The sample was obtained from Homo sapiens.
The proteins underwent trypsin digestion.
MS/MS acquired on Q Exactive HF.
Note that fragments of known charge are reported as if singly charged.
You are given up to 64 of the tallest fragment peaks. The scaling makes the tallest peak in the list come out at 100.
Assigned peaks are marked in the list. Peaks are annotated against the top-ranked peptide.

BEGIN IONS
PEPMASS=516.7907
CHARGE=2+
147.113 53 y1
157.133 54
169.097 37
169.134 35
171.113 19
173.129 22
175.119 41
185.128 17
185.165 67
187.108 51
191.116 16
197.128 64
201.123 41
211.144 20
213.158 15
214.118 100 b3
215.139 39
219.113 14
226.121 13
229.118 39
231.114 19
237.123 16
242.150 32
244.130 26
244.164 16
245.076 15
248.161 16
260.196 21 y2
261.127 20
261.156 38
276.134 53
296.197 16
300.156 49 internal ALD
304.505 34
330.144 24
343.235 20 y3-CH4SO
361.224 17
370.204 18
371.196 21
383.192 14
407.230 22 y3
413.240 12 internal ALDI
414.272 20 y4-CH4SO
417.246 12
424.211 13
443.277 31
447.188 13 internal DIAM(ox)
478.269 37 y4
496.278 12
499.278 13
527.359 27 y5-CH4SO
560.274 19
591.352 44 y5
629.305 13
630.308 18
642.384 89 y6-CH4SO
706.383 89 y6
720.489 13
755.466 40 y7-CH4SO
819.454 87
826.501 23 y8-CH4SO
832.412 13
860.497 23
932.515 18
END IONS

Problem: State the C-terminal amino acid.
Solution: K, that is, lysine.

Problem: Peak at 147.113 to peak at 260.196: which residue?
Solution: A gap of 113.083 fits leucine or isoleucine (L/I), residue mass 113.084.

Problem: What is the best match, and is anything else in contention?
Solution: AAALDIAM(ox)IK
ID confidence: very strong

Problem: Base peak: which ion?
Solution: Identity of m/z 214.118: b3 - the first 3 residues (AAA), charge 1+.

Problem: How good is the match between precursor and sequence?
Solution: Expected m/z 516.7915; deviation -1.6 ppm.

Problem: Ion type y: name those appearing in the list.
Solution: y1, y2, y3, y4, y5 and y6.